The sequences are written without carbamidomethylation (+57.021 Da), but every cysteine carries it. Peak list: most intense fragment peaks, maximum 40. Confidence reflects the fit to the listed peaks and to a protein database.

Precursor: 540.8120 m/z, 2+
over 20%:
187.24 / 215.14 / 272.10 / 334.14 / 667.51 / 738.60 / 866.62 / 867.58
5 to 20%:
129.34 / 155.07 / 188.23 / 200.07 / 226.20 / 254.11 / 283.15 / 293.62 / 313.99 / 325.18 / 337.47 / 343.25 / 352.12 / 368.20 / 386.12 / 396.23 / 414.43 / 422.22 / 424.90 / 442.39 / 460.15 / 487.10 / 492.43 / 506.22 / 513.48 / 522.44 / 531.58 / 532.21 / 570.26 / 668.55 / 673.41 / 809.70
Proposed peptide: TIGAAPGAVAPR (prob. 0.99)
Modifications: none
Molecular formula: C47H81N15O14
Calculated monoisotopic mass: 1079.6087 Da
Error: +0.7 ppm
Backbone bonds with an ion: 5 of 11
Stretches of unproven order: T1-I2, G3-A5, V9-R12
What each peak is: 667.51 (y7), 187.24 (a2), 866.62 (y10), 334.14 (y7++), 215.14 (b2), 738.60 (y8 or b9), 867.58 (y10 isotope), 272.10 (y2 or b3), 668.55 (y7 isotope), 396.23 (b5-H2O), 513.48 (y5), 343.25 (y3 or b4), 325.18 (b4-H2O or y3-H2O), 570.26 (y6), 532.21 (precursor-H2O++), 442.39 (y4), 414.43 (b5)

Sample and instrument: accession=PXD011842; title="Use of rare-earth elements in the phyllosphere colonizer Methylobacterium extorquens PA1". Taxon: Methylorubrum extorquens PA1. Sample conditions: strain: PA1; material: bacterial cells; setting: in planta (Arabidopsis thaliana phyllosphere). Protein digestion was performed with trypsin. Mass spectrometer: Orbitrap Fusion. Fragmentation method: HCD. Fragment masses are of low resolution, good to about 0.5 m/z.